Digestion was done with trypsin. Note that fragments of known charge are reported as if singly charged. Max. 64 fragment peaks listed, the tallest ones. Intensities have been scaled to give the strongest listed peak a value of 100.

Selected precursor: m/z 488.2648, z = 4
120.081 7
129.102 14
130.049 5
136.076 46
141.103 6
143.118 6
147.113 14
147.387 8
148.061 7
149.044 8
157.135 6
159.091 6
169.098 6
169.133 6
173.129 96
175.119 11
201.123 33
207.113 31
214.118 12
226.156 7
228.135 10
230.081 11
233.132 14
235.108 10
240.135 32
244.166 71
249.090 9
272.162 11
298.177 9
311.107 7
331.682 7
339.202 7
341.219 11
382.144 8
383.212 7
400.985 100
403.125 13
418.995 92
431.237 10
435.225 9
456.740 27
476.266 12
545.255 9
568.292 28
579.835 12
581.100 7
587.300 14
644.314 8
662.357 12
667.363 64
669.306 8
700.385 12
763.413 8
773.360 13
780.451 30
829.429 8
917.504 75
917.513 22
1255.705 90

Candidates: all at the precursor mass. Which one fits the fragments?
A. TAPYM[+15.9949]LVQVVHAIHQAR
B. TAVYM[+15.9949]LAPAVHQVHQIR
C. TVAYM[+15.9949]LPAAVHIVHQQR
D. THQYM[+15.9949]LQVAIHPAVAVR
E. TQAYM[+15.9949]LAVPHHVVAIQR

The answer is C.

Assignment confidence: high, 99%
Peak labels: y1 175.12 | y3 431.24 | y4 568.29 | y5 667.36 | y6 780.45 | y7 917.50 | y10(2+) 579.84 | y11 1255.71 | b2 201.12 | b3 272.16 | b4 435.23 | y6-17 763.41 | a2 173.13 | a3 244.17 | internal PA-28 141.10 | internal PA 169.10 | internal AY-28 207.11 | internal AY 235.11 | internal PAA 240.14 | internal YM[+15.9949] 311.11 | internal PAAV 339.20 | internal AYM[+15.9949] 382.14 | internal PAAVH 476.27 | imm. Y 136.08